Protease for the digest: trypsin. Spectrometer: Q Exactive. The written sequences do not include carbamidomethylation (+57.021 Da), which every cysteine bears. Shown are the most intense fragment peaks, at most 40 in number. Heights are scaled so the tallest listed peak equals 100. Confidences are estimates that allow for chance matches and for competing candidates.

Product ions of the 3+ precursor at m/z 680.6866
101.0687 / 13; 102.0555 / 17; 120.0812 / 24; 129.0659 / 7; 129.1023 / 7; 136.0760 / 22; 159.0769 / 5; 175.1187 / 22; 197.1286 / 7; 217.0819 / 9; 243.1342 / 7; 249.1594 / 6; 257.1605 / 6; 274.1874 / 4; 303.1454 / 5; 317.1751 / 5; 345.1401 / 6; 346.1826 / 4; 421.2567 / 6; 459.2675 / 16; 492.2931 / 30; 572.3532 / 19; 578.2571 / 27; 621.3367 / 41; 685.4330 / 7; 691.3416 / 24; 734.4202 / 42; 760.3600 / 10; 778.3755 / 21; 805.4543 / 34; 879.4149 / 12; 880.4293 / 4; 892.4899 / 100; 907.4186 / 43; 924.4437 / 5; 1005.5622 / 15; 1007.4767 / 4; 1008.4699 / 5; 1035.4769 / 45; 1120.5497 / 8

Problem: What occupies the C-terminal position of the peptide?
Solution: It is arginine (R).

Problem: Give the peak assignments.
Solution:
892.4899	y8
1035.4769	b8
907.4186	b7
734.4202	y6
621.3367	y5
805.4543	y7
492.2931	y4
578.2571	b4
691.3416	b5
120.0812	imm(F)
136.0760	imm(Y)
175.1187	y1
778.3755	b6
102.0555	imm(E)
760.3600	b6-H2O
217.0819	int. SE
243.1342	int. EI
345.1401	int. SEQ
421.2567	y3
257.1605	y2-NH3
303.1454	b2-NH3
159.0769	int. SA
1007.4767	a8
274.1874	y2

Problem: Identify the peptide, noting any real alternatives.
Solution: {"YREEISEQISALEAFVR": "very strong, 99%"}

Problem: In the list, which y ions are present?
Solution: y1, y2, y3, y4, y5, y6, y7 and y8.

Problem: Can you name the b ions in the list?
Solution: b4, b5, b6, b7 and b8.

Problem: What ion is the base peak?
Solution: At m/z 892.4899 the ion is y8, which denotes the last 8 residues (SALEAFVR), charge 1+.

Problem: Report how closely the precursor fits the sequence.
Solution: Compared with the calculated m/z (680.6847), the error amounts to +2.7 ppm.